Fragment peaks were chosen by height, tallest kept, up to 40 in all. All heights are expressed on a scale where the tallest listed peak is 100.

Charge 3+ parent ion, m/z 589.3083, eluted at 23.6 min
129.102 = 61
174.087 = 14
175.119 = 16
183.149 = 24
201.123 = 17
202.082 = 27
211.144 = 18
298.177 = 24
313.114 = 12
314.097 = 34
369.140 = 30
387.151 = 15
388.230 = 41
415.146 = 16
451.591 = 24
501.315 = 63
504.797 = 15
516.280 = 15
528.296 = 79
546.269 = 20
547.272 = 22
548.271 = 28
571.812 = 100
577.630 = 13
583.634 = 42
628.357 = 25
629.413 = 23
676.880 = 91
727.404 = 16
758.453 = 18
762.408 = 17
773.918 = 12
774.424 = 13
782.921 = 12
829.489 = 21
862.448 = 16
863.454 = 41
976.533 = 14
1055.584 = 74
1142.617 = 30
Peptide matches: {"SNE(-18.01)TPLSPEAEKLAAAR": "85%", "something unlisted": "15%"}
Error: +1.4 ppm
Intensity explained: 68%
Backbone bonds with an ion: 12 of 16
Protein match: Protein RecA (recA, B2UPW5)
Position in protein: 2-18
Measured neutral mass: 1764.903 Da
Stretches of unproven order: S1-N2, P8-E9
Fragment matches: a2 174.09 | y1 175.12 | internal PL-CO 183.15 | internal LS 201.12 | b2 202.08 | internal PL 211.14 | internal PLS 298.18 | b3 313.11 | y4 388.23 | y5 501.32 | y10++ 528.30 | y11++ 571.81 | prec-NH3+++ 583.63 | y12++ 628.36 | y6 629.41 | y13++ 676.88 | y14++ 727.40 | y7 758.45 | y15-H2O++ 773.92 | y15-H2O++ isotope 774.42 | y15++ 782.92 | y8 829.49 | y10 1055.58 | y11 1142.62

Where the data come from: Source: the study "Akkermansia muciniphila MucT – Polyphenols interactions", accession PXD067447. The sample derives from Akkermansia muciniphila ATCC BAA-835. Conditions of this sample: strain: MucT (ATCC BAA-835); material: cells; medium: basal medium; treatment: vehicle control; time: 12 h. The proteins underwent trypsin digestion. Spectra from Orbitrap Exploris 480, fragmentation method HCD.